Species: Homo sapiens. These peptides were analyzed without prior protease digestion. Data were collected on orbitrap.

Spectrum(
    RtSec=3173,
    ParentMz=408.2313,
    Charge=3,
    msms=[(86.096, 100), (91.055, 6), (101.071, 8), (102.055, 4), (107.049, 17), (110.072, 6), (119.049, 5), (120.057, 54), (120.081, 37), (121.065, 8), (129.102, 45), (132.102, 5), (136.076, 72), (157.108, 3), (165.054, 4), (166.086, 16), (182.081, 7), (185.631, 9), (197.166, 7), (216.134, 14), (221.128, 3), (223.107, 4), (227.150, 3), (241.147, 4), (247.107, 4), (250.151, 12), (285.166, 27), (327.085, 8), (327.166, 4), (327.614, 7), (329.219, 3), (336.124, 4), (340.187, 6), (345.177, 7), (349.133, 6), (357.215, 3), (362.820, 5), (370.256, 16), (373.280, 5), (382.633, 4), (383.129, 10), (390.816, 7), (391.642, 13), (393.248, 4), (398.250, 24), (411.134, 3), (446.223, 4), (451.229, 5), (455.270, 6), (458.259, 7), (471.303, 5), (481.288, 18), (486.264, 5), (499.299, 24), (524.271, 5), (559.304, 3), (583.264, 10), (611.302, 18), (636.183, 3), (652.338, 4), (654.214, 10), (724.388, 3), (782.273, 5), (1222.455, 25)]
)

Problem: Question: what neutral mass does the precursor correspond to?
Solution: Take the m/z, subtract 1.00728, multiply what remains by 3, and you get 1221.672 Da.

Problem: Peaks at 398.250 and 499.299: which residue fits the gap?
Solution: Observed difference: 101.049. Matching residue: threonine (T). Residue mass: 101.048.

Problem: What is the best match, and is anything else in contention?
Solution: RQITISKETF (prob. 99%)

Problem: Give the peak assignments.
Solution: 166.086 -> y1, 524.271 -> y4, 611.302 -> y5, 724.388 -> y6, 285.166 -> b2, 398.250 -> b3, 499.299 -> b4, 250.151 -> b4++, 481.288 -> b4-H2O, 241.147 -> b4-H2O++, 370.256 -> a3, 471.303 -> a4, 327.166 -> SKE-H2O internal, 329.219 -> ISK internal, 345.177 -> SKE internal, 446.223 -> SKET internal, 458.259 -> ISKE internal, 86.096 -> imm. L/I, 101.071 -> imm. Q, 102.055 -> imm. E, 120.081 -> imm. F

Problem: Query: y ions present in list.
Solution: y1, y4, y5 and y6.